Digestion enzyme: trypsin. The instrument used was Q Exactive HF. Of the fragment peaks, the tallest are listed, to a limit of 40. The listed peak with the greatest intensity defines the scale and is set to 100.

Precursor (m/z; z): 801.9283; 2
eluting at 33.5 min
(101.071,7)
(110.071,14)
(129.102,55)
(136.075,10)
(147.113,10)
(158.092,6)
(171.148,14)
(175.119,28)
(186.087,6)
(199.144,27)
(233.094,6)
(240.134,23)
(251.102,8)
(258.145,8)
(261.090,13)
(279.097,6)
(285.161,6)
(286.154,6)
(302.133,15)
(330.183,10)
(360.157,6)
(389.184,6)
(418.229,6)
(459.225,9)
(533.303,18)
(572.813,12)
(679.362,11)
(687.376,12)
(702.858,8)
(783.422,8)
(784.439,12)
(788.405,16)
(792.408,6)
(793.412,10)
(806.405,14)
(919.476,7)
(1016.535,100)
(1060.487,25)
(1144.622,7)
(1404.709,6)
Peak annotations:
  175.119 y1
  533.303 y5
  806.405 y8
  919.476 y9
  1016.535 y10
  1144.622 y11
  572.813 y11++
  1404.709 y13
  702.858 y13++
  199.144 b2
  330.183 b3
  459.225 b4
  158.092 y1-NH3
  171.148 a2
  793.412 precursor-NH3++
  233.094 ME-CO internal
  240.134 EK-H2O internal
  258.145 EK internal
  261.090 ME internal
  360.157 VME internal
  389.184 MEK internal
Peptide call: VVMEKPLGTDLASSR, 99%
Modified residues: none; Molecular formula: C68H119N19O23S; Intensity explained: 58%; Backbone bonds with an ion: 8 of 14; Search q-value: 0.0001; Residues the ladder does not order: G8-D10, L11-S14